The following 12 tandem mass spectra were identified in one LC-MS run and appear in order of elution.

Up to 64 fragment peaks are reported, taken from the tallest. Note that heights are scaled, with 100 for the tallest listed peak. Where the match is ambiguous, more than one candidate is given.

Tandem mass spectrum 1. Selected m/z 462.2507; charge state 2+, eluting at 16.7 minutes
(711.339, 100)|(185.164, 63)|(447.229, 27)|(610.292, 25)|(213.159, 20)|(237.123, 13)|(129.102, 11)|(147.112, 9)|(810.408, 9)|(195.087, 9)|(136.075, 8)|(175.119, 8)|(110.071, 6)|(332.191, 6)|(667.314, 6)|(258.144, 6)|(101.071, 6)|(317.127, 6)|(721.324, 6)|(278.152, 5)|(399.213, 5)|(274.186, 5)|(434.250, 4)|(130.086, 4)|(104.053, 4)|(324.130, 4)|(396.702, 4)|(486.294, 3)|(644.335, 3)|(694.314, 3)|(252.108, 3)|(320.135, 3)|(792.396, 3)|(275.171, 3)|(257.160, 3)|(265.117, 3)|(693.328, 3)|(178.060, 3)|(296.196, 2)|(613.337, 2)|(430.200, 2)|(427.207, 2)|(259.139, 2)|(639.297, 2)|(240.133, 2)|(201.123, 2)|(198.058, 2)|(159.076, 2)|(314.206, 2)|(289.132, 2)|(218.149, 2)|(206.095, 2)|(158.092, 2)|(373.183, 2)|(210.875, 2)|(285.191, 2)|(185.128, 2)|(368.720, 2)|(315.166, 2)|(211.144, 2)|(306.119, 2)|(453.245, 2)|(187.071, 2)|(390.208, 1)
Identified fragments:
175.12 y1 +R
390.21 y3 +NT
447.23 y4 +G
610.29 y5 +Y
711.34 y6 +T
810.41 y7 +V
213.16 b2 +LV
314.21 b3 +T
158.09 y1-NH3
259.14 y2-NH3
373.18 y3-NH3
430.20 y4-NH3
693.33 y6-H2O
694.31 y6-NH3
792.40 y7-H2O
396.70 y7-H2O²⁺
296.20 b3-H2O
185.16 a2
453.25 precursor-H2O²⁺
201.12 internal-VT
237.12 internal-TY-CO
265.12 internal-TY
136.08 immonium Y
Leading candidate: LVTYGNTR (99%)

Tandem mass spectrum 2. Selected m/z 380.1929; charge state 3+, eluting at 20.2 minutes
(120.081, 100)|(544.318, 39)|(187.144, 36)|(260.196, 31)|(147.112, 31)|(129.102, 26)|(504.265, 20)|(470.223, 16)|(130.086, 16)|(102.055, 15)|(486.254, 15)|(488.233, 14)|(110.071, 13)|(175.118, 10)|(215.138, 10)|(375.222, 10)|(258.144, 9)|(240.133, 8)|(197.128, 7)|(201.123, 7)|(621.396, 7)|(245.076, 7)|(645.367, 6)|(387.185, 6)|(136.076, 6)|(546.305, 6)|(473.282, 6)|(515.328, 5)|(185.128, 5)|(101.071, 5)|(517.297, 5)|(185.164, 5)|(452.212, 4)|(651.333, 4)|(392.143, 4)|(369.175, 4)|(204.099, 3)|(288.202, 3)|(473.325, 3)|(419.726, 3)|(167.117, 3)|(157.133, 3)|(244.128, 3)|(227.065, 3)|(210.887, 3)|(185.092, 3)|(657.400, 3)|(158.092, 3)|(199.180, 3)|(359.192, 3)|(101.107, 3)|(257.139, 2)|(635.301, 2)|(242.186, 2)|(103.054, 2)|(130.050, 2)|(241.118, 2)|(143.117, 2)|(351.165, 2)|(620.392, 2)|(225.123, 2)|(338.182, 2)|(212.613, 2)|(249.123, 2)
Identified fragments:
147.11 y1 +K
260.20 y2 +I
375.22 y3 +D
504.27 y4 +E
651.33 y5 +F
258.14 b2 +KE
387.19 b3 +E
488.23 b4 +T
635.30 b5 +F
129.10 y1-H2O
130.09 y1-NH3
242.19 y2-H2O
486.25 y4-H2O
240.13 b2-H2O
241.12 b2-NH3
369.18 b3-H2O
185.09 b3-H2O²⁺
470.22 b4-H2O
101.11 a1
359.19 a3
227.07 internal-ED-H2O
245.08 internal-ED
249.12 internal-TF
392.14 internal-FED
102.06 immonium E
120.08 immonium F
Leading candidate: KEETFEDIK (99%)

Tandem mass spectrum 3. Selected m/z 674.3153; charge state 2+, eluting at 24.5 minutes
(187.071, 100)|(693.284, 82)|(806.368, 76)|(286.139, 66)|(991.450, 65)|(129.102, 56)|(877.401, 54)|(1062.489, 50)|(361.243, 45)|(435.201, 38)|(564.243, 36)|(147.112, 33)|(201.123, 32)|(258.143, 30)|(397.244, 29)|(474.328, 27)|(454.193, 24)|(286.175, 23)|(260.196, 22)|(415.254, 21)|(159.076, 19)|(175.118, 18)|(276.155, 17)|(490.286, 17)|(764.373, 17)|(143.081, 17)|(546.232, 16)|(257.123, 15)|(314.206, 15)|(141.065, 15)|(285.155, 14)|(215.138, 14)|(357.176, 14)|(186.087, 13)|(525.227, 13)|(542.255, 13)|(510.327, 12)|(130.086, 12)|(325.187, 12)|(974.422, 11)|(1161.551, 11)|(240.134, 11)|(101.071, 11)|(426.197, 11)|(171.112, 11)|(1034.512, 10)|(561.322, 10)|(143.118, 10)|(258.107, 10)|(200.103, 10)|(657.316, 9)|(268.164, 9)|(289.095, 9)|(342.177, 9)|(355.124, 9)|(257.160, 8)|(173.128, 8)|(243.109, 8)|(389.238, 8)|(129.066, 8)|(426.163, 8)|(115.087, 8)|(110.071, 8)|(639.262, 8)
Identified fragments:
147.11 y1 +K
435.20 y3 +C(+57.02)Q
564.24 y4 +E
693.28 y5 +E
806.37 y6 +I
877.40 y7 +A
991.45 y8 +N
1062.49 y9 +A
1161.55 y10 +V
187.07 b2 +GE
286.14 b3 +V
357.18 b4 +A
542.26 b6 +NA
129.10 y1-H2O
130.09 y1-NH3
257.16 y2-H2O
546.23 y4-H2O
974.42 y8-NH3
454.19 b5-NH3
525.23 b6-NH3
159.08 a2
258.14 a3
143.12 internal-VA-CO
171.11 internal-VA
186.09 internal-AN
257.12 internal-ANA
285.16 internal-VAN
289.10 internal-C(+57.02)Q
101.07 immonium Q
Leading candidate: GEVANAIEEC(+57.02)QK (99%)

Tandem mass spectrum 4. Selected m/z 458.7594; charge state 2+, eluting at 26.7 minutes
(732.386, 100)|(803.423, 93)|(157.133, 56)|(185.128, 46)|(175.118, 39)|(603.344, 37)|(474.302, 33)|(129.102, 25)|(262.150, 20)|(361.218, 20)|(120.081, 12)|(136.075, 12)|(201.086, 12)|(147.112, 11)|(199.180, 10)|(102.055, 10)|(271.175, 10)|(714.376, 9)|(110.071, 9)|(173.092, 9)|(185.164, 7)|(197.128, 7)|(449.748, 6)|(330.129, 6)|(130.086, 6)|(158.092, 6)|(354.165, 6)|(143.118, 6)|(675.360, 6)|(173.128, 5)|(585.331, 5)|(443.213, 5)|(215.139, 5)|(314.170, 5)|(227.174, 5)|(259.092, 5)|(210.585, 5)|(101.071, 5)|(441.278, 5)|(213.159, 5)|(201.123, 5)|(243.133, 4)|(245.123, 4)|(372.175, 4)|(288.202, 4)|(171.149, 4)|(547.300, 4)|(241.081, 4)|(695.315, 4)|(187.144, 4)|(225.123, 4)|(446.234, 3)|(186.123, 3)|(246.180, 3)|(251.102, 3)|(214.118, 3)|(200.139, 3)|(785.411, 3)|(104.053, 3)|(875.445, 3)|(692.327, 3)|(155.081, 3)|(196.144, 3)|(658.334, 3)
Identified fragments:
175.12 y1 +R
262.15 y2 +S
361.22 y3 +V
474.30 y4 +L
603.34 y5 +E
732.39 y6 +E
803.42 y7 +A
185.13 b2 +IA
314.17 b3 +E
443.21 b4 +E
158.09 y1-NH3
245.12 y2-NH3
585.33 y5-H2O
714.38 y6-H2O
785.41 y7-H2O
157.13 a2
449.75 precursor-H2O²⁺
173.09 internal-AE-CO
185.16 internal-LV-CO
201.09 internal-AE
213.16 internal-LV
215.14 internal-EL-CO
225.12 internal-EL-H2O
241.08 internal-EE-H2O
243.13 internal-EL
259.09 internal-EE
330.13 internal-AEE
354.17 internal-EEL-H2O
372.18 internal-EEL
102.06 immonium E
Leading candidate: IAEELVSR (99%)

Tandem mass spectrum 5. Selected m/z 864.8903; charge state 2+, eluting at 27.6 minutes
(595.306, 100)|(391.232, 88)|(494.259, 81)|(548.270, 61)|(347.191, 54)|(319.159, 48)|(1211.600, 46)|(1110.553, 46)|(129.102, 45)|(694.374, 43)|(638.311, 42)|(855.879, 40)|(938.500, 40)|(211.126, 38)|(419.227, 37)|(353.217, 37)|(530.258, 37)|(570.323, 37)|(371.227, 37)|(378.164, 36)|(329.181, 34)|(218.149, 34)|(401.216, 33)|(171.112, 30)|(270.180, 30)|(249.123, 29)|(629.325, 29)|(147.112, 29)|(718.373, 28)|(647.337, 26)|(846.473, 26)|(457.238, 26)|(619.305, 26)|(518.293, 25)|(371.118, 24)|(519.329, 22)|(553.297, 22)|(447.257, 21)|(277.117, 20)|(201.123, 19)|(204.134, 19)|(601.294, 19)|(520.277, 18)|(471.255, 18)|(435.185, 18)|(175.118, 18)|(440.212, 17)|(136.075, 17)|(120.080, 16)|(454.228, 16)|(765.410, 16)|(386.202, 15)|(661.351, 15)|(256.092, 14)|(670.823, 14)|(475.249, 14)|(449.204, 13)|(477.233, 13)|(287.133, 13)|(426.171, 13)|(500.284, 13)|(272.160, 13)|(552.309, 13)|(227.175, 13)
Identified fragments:
147.11 y1 +K
391.23 y3 +PF
519.33 y4 +K
938.50 y8
1110.55 y10 +GD
1211.60 y11 +T
670.82 y12²⁺ +E
129.10 y1-H2O
256.09 b3-H2O
371.12 b4-H2O
855.88 precursor-H2O²⁺
120.08 immonium F
Leading candidate: EGSDETGDGSFQKPFK (90%)

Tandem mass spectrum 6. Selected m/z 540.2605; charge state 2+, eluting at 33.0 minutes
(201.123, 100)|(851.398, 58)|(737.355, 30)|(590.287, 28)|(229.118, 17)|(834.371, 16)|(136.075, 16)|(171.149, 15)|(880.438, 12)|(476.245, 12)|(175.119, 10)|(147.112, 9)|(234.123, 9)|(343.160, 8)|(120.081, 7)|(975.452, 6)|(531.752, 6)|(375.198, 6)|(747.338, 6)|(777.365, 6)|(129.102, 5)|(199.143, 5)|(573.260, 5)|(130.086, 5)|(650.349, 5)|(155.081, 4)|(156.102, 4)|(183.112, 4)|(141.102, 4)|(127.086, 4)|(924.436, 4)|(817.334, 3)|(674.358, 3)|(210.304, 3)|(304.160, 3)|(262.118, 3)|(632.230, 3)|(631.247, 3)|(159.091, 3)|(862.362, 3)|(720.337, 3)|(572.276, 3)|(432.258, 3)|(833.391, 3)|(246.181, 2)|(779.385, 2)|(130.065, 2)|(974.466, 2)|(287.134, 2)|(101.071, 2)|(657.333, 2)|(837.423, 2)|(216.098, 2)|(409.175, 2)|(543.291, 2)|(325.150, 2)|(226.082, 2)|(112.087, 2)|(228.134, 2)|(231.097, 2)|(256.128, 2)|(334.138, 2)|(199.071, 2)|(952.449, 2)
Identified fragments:
175.12 y1 +R
304.16 y2 +E
375.20 y3 +A
476.25 y4 +T
590.29 y5 +N
737.36 y6 +F
851.40 y7 +N
229.12 b2 +DI
343.16 b3 +N
287.13 y2-NH3
572.28 y5-H2O
573.26 y5-NH3
833.39 y7-H2O
834.37 y7-NH3
325.15 b3-H2O
201.12 a2
216.10 internal-NT
228.13 internal-IN
234.12 internal-NF-CO
262.12 internal-NF
112.09 immonium R-NH3
120.08 immonium F
Leading candidate: DINFNTAER (99%)

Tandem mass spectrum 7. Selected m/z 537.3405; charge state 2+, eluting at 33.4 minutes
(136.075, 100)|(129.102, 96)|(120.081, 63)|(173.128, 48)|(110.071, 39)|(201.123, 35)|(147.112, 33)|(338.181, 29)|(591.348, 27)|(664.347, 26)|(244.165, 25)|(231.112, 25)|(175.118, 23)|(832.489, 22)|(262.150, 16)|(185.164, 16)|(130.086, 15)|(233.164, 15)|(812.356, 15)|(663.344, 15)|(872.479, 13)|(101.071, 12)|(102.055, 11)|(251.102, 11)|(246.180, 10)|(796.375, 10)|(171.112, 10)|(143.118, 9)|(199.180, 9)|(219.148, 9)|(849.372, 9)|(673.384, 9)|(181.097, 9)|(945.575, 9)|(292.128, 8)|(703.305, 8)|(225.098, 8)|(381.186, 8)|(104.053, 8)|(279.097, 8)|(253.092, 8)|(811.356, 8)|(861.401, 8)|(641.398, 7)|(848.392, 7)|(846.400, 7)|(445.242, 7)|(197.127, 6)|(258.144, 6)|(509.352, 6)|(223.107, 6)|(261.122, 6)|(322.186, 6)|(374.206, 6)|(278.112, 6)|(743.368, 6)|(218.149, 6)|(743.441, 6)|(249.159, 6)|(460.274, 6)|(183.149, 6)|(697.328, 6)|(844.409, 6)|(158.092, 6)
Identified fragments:
147.11 y1 +K
218.15 y2 +A
591.35 y5 +PYL
832.49 y8 +AAV
945.58 y9 +L
743.44 b7
129.10 y1-H2O
130.09 y1-NH3
201.12 y2-NH3
673.38 y6-NH3
233.16 b5-H2O²⁺
374.21 internal-PYL
445.24 internal-PYLA
136.08 immonium Y
Leading candidate: KLAAVPYLAK (99%)

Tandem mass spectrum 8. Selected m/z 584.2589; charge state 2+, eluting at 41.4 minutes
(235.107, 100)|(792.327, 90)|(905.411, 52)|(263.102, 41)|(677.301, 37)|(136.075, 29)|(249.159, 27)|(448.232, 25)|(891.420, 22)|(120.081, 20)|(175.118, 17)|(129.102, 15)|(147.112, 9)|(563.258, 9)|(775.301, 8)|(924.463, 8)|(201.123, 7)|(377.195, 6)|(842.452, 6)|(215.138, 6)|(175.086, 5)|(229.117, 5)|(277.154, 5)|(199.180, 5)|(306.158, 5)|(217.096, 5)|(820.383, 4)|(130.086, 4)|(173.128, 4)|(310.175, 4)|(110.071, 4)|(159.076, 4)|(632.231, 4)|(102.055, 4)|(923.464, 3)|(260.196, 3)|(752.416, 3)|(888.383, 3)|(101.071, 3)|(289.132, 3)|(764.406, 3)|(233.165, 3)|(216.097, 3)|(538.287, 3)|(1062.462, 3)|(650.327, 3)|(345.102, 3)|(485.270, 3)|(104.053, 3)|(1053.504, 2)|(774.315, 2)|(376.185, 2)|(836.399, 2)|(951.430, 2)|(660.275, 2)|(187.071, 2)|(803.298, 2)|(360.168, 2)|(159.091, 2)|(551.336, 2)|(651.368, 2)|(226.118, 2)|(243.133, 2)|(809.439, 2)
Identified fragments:
175.12 y1 +R
306.16 y2 +M
377.20 y3 +A
448.23 y4 +A
563.26 y5 +D
677.30 y6 +N
792.33 y7 +D
905.41 y8 +I
263.10 b2 +DF
376.19 b3 +I
289.13 y2-NH3
360.17 y3-NH3
660.28 y6-NH3
774.32 y7-H2O
775.30 y7-NH3
888.38 y8-NH3
235.11 a2
159.08 internal-DA-CO
187.07 internal-DA
201.12 internal-ID-CO
229.12 internal-ID
345.10 internal-DND
104.05 immonium M
120.08 immonium F
Leading candidate: DFIDNDAAMR (99%)

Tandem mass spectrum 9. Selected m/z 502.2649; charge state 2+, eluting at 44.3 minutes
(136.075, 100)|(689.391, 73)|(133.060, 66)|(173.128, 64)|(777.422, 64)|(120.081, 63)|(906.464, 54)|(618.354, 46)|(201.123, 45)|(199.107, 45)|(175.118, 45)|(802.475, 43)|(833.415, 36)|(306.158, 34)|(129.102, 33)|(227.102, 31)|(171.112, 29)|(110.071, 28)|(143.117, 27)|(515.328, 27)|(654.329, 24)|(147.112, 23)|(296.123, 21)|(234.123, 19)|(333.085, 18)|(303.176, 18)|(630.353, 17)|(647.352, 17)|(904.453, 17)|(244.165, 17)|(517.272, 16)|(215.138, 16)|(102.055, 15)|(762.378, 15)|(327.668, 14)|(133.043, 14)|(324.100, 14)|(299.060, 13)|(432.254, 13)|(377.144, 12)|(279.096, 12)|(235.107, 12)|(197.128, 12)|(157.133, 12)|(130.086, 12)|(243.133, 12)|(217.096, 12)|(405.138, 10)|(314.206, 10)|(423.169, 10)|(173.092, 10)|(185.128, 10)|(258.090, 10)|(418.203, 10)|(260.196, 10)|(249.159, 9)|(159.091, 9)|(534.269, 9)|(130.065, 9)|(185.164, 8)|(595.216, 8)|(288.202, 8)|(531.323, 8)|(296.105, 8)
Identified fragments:
175.12 y1 +R
306.16 y2 +M
534.27 y4 +ID
647.35 y5 +L
762.38 y6 +D
833.42 y7 +A
904.45 y8 +A
171.11 b2 +VA
143.12 a2
Leading candidate: VAADLIDMR (90%)
Probable co-eluting peptide: NFDFNDVHVDGAR/3 at m/z 502.56, with y3 303.18, b3 377.14, y4 418.20, y5 517.27, y6 654.33

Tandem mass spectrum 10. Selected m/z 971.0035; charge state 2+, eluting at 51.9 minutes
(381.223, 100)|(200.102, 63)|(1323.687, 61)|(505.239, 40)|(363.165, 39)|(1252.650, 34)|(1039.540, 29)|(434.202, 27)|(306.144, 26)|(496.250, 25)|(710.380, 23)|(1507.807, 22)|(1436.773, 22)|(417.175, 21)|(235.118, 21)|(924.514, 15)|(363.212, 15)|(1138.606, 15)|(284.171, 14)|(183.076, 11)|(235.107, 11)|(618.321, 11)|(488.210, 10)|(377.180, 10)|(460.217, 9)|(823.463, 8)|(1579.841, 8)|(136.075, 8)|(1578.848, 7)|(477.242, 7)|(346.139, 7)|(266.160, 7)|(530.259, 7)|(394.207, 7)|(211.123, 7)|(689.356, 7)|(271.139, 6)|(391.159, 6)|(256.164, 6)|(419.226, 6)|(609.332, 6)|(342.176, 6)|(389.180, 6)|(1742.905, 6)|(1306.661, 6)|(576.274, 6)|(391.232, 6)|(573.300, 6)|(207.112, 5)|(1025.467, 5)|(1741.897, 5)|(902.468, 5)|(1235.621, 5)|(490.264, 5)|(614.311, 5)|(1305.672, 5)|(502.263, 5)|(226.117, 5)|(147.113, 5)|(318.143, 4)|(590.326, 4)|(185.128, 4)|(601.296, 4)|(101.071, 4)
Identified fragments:
147.11 y1 +K
284.17 y2 +H
381.22 y3 +P
496.25 y4 +D
609.33 y5 +I
710.38 y6 +T
823.46 y7 +I
924.51 y8 +T
1039.54 y9 +D
1138.61 y10 +V
1252.65 y11 +N
1323.69 y12 +A
1436.77 y13 +I
1507.81 y14 +A
1578.85 y15 +A
1741.90 y16 +Y
200.10 b2 +AQ
363.17 b3 +Y
434.20 b4 +A
505.24 b5 +A
618.32 b6 +I
689.36 b7 +A
902.47 b9 +NV
266.16 y2-H2O
363.21 y3-H2O
1235.62 y11-NH3
1305.67 y12-H2O
1306.66 y12-NH3
183.08 b2-NH3
346.14 b3-NH3
417.18 b4-NH3
488.21 b5-NH3
601.30 b6-NH3
477.24 a5
590.33 a6
185.13 internal-AI
207.11 internal-YA-CO
235.11 internal-YA
235.12 internal-PH
256.16 internal-AAI
306.14 internal-YAA
419.23 internal-YAAI
101.07 immonium Q
136.08 immonium Y
1579.84 y15+i
1742.91 y16+i
Leading candidate: AQYAAIANVDTITIDPHK (99%)

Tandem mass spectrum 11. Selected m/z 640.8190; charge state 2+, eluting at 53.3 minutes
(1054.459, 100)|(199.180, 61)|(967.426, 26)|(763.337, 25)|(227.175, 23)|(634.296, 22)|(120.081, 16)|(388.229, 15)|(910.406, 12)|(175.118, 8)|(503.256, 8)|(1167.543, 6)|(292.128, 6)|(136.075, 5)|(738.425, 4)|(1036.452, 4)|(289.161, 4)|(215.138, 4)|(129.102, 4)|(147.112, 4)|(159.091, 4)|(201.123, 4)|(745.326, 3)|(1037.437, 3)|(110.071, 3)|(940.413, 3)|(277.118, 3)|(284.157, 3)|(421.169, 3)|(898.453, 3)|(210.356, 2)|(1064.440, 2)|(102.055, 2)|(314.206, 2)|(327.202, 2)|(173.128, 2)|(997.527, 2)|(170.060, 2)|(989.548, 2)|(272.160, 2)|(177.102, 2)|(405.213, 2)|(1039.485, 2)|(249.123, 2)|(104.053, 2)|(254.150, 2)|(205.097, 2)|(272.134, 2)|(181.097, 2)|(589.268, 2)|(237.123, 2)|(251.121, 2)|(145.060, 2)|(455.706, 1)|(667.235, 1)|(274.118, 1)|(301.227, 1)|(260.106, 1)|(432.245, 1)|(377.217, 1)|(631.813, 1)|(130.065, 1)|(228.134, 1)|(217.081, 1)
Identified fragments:
175.12 y1 +R
289.16 y2 +N
388.23 y3 +V
503.26 y4 +D
634.30 y5 +M
763.34 y6 +E
910.41 y7 +F
455.71 y7²⁺
967.43 y8 +G
1054.46 y9 +S
1167.54 y10 +L
227.18 b2 +LL
314.21 b3 +S
272.13 y2-NH3
745.33 y6-H2O
1036.45 y9-H2O
1037.44 y9-NH3
199.18 a2
631.81 precursor-H2O²⁺
145.06 internal-SG
173.13 internal-LS-CO
177.10 internal-GF-CO
201.12 internal-LS
205.10 internal-GF
249.12 internal-FE-CO
274.12 internal-SGF-H2O
277.12 internal-FE
292.13 internal-SGF
405.21 internal-LSGF
421.17 internal-SGFE
102.06 immonium E
104.05 immonium M
120.08 immonium F
Leading candidate: LLSGFEMDVNR (99%)

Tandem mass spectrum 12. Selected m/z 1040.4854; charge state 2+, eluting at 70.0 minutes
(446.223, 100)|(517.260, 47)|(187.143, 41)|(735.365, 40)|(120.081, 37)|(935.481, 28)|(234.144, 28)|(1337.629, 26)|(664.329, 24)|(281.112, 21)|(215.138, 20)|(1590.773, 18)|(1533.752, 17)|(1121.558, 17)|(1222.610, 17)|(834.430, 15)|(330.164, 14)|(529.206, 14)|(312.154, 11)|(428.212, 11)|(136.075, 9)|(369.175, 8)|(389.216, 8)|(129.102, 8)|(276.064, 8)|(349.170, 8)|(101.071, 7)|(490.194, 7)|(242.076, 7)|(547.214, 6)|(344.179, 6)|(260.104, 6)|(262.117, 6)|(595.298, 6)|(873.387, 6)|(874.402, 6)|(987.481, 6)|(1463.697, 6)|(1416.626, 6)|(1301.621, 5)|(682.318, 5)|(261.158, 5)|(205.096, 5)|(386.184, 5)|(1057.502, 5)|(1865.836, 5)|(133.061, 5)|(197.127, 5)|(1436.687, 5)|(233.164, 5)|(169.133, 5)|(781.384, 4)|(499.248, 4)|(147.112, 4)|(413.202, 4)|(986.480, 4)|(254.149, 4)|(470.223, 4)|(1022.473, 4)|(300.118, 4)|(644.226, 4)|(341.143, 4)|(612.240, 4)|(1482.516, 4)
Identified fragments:
147.11 y1 +K
234.14 y2 +S
349.17 y3 +D
446.22 y4 +P
517.26 y5 +A
664.33 y6 +F
735.37 y7 +A
834.43 y8 +V
935.48 y9 +T
1121.56 y10 +W
1222.61 y11 +T
1337.63 y12 +D
1436.69 y13 +V
1533.75 y14 +P
1590.77 y15 +G
1865.84 y17 +DC(+57.02)
215.14 b2 +TI
330.16 b3 +D
490.19 b4 +C(+57.02)
547.21 b5 +G
129.10 y1-H2O
428.21 y4-H2O
499.25 y5-H2O
197.13 b2-H2O
312.15 b3-H2O
529.21 b5-H2O
187.14 a2
254.15 internal-GPV
276.06 internal-DC(+57.02)
300.12 internal-PDS
369.18 internal-GPVD
389.22 internal-VAFA
413.20 internal-PVDT
120.08 immonium F
Leading candidate: TIDC(+57.02)GPVDTWTVAFAPDSK (99%)

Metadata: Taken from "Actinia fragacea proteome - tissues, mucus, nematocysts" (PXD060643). The analysed material came from Actinia fragacea. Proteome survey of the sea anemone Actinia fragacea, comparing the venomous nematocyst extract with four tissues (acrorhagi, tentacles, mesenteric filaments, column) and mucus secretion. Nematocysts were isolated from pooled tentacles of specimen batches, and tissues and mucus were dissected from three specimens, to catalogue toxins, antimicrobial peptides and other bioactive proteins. Sample conditions: material: nematocysts; extract: SDT buffer protein extract, trypsin digest. Proteins were subjected to digestion with trypsin. Data were collected on Q Exactive HF.